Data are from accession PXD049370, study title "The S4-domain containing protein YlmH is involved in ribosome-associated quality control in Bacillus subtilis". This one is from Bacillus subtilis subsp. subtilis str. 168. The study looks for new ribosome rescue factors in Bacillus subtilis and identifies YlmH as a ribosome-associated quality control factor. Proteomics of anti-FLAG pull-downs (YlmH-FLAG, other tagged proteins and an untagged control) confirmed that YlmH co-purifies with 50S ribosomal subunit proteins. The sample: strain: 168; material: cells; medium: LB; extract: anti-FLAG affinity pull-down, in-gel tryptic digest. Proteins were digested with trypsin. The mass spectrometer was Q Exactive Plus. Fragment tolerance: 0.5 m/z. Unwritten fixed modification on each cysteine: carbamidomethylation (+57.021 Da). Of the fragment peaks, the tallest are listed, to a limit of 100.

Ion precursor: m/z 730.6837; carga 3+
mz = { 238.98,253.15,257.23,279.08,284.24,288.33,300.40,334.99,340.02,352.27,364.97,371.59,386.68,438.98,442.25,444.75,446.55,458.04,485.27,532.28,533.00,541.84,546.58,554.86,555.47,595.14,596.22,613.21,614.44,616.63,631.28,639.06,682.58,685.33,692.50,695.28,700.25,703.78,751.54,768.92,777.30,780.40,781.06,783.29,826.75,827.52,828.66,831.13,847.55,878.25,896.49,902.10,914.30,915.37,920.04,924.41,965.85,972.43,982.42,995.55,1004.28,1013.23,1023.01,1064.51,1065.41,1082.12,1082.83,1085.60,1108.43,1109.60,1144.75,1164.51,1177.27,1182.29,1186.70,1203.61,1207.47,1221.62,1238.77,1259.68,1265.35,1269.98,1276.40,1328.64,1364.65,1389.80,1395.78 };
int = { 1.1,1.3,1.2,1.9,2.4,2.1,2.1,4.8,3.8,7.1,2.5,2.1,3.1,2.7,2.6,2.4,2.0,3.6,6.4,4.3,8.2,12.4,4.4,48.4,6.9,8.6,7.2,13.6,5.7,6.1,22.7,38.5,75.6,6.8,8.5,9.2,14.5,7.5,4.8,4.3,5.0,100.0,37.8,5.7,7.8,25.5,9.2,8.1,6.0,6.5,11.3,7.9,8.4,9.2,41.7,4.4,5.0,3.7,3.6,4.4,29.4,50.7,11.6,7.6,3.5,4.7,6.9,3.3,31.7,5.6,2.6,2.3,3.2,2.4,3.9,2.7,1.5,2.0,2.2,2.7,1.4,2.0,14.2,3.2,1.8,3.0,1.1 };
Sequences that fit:
#1 VQSTNTPVSPAPSEEKGEWF (very strong)
Modified residues: none
Formula: C97H144N24O34
Theoretical neutral mass: 2189.0277 Da
Explained intensity: 67%
Backbone bonds with an ion: 8 of 19
From protein: Ribonuclease R (rnr, O32231)
Cleavage: one end was not made by the enzyme
Order not shown by the fragments: V1-N5, P7-V8, P10-A11, P12-S13, E14-E18
Identified fragments: 352.27: y2, 924.41: y7, 1108.43: y9, 554.86: y9(2+), 1276.40: y11, 639.06: y11(2+), 682.58: y12(2+), 780.40: y14(2+), 831.13: y15(2+), 631.28: b6, 827.52: b8, 914.30: b9, 541.84: b11(2+), 920.04: b18(2+), 1013.23: b19(2+), 777.30: y6-H2O, 613.21: b6-H2O, 896.49: b9-H2O, 1064.51: b11-H2O, 533.00: b11-H2O(2+), 700.25: a7, 1004.28: b19-H2O(2+) or b19-NH3(2+), 828.66: b8 iso1, 1065.41: b11-H2O iso1, 1109.60: y9 iso1